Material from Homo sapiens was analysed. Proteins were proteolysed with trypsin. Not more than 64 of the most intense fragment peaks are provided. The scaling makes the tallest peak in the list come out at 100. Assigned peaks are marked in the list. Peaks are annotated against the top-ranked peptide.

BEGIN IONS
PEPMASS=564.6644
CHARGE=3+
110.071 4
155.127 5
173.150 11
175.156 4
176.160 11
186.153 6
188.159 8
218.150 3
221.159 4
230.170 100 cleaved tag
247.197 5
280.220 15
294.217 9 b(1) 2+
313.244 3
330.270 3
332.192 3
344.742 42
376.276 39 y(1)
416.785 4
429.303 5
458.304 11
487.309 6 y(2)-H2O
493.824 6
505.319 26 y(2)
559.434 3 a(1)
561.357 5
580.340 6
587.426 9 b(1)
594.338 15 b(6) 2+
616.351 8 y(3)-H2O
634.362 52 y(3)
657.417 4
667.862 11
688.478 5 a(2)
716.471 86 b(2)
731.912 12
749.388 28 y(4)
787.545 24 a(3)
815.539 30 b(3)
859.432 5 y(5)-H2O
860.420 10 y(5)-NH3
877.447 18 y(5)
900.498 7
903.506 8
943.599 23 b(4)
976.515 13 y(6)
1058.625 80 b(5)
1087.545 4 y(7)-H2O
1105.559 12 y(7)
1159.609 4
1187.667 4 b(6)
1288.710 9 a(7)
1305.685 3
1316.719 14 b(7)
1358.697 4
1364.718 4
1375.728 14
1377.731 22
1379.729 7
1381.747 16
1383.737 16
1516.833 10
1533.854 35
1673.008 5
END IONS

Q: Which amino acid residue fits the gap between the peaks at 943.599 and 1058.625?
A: Between the peaks lies a gap of 115.026, matching aspartate (D), for which the residue mass is 115.027.

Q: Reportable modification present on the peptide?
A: Yes; a TMT 6/10/11-plex tag on the N-terminus, a TMT 6/10/11-plex tag on K1 and a TMT 6/10/11-plex tag on K8.

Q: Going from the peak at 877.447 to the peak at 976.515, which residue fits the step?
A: The two peaks differ by 99.068; this matches valine (V), residue mass 99.068.

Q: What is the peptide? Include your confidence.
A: [+229.1629]-K[+229.1629]EVQDEEK[+229.1629]
Assignment confidence: 99%
Alternatives: none close

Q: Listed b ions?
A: b1, b2, b3, b4, b5, b6 and b7.

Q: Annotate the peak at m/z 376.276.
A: m/z 376.276 represents y(1), namely the last residue (K), charge 1+.

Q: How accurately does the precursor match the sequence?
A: That is an error of +0.2 ppm, since the calculated m/z is 564.6643.